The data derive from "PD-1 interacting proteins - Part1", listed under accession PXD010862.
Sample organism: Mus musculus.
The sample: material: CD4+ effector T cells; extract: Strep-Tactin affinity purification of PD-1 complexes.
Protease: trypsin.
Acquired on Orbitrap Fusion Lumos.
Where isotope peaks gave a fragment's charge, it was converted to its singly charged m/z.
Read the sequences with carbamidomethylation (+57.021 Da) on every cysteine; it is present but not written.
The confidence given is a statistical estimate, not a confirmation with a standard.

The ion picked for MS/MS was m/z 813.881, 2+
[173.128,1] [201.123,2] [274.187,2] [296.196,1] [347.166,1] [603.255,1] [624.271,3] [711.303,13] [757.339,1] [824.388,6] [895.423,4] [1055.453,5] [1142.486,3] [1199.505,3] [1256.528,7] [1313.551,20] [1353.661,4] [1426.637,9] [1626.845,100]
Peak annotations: 347.166 is y3; 624.271 is y6; 711.303 is y7; 824.388 is y8; 895.423 is y9; 1055.453 is y10; 1142.486 is y11; 1199.505 is y12; 1256.528 is y13; 1313.551 is y14; 1426.637 is y15; 757.339 is y16(2+); 201.123 is b2; 296.196 is b3-H2O; 173.128 is a2
Call: ISIGGGSCAISGGYGS(+27.99)R (good)
Formula: C66H107N21O25S | Monoisotopic mass: 1625.7468 Da | Matched intensity: 43% | Precursor neutral mass: 1625.747 Da | Stretches of unproven order: G12-Y14, G15-R17